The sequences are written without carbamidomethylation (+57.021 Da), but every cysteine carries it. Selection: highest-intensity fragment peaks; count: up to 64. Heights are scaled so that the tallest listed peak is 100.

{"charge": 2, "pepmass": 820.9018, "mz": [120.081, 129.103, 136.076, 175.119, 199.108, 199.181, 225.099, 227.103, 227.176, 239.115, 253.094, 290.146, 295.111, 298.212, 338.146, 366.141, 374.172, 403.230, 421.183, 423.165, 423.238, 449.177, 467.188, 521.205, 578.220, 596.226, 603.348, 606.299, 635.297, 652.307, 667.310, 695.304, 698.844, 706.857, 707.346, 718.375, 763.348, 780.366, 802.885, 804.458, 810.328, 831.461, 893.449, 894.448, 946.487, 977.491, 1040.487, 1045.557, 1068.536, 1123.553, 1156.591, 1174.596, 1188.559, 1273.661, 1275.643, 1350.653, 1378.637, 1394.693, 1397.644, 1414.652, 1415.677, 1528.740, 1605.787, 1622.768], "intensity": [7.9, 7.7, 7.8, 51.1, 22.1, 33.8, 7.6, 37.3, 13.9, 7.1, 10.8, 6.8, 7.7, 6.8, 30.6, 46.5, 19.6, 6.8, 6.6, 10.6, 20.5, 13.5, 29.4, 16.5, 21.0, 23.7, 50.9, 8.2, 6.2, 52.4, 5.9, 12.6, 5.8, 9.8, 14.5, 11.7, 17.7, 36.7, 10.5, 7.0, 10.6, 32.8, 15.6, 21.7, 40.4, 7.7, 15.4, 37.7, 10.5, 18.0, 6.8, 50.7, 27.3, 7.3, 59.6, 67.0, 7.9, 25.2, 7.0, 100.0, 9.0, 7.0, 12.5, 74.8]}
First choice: no peptide assigned
Observed mass: 1639.789 Da

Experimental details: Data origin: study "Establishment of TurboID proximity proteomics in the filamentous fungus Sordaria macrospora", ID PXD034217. The sample material stems from Sordaria macrospora. Experimental condition: material: mycelium; medium: Sordaria Westergaard's medium with 50 nM biotin and 40 mg/L arginine; time: 4 days growth; treatment: biotin boost 10 µM, 30 min; extract: biotin affinity purification (Strep-Tactin). The peptides result from digestion with trypsin. MS/MS acquired on Q Exactive HF. Peaks come from MaxQuant's processed lists, in which most multiply charged fragments are given as 1+.